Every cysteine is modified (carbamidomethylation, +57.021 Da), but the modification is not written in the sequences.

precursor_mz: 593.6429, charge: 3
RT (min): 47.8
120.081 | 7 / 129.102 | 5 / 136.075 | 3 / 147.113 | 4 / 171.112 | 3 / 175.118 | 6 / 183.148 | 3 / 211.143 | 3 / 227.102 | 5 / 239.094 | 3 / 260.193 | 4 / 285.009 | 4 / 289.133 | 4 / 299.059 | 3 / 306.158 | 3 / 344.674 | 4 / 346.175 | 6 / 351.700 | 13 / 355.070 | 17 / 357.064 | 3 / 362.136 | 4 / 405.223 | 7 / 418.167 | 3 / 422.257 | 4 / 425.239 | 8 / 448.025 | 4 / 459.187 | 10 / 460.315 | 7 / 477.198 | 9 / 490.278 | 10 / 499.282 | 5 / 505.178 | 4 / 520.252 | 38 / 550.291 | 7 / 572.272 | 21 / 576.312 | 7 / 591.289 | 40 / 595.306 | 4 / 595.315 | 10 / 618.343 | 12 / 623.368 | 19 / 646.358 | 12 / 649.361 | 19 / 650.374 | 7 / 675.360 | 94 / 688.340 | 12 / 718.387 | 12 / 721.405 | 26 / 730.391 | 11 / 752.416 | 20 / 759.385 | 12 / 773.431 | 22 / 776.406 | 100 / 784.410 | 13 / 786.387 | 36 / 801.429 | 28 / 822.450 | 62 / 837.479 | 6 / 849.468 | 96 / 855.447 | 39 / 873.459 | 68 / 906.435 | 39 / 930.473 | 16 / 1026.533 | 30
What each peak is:
147.11 → y1 +K
260.19 → y2 +L
460.32 → y4 +SI
623.37 → y5 +Y
752.42 → y6 +E
849.47 → y7 +P
425.24 → y7(2+)
591.29 → b6
688.34 → b7 +P
344.67 → b7(2+)
801.43 → b8 +I
930.47 → b9 +E
129.10 → y1-18
773.43 → a8
405.22 → PGLH internal
477.20 → PEYS internal
520.25 → PGLHD internal
136.08 → Y immonium
Ranked matches:
1. APGLHDPIEPEYSILK (90%)
Bond coverage: 9 of 15
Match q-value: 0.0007
Taxon: Chlamydomonas reinhardtii

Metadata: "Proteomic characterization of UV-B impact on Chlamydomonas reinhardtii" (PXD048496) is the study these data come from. The sample under study is from Chlamydomonas reinhardtii. Digestion: trypsin. Recorded on Q Exactive HF.